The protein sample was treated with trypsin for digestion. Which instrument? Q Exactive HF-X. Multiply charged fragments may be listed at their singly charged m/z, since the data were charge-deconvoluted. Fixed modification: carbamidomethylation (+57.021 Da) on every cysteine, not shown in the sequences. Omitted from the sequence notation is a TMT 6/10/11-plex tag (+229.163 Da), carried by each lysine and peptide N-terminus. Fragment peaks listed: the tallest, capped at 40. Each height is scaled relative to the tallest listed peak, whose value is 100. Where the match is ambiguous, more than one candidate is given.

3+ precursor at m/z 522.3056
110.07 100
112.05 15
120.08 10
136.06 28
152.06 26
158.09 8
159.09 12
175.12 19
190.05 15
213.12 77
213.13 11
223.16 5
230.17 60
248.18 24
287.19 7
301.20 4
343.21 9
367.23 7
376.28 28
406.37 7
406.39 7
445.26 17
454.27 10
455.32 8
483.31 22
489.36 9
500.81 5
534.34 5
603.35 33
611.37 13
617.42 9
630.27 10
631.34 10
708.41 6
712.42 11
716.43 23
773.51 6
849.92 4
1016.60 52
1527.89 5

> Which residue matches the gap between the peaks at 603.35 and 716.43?
The distance between the peaks is 113.08, which fits the residue mass of leucine or isoleucine (L/I), 113.08.

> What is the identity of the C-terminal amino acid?
Arginine, R.

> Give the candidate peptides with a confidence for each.
GPVQTHISEVIR - 0.99

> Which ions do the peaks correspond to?
immonium H: 110.07
y1-NH3: 158.09
y1: 175.12
tag ion: 230.17
b1: 287.19
a3: 455.32
b3: 483.31
y5: 603.35
b4: 611.37
y11-NH3++: 631.34
b5: 712.42
y6: 716.43

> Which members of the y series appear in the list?
y1, y5 and y6.

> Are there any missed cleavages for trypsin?
Count: 0.

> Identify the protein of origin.
Serine/threonine-protein phosphatase 6 regulatory subunit 2 (PPP6R2, O75170), residues 494 to 505.

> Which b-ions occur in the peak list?
b1, b3, b4 and b5.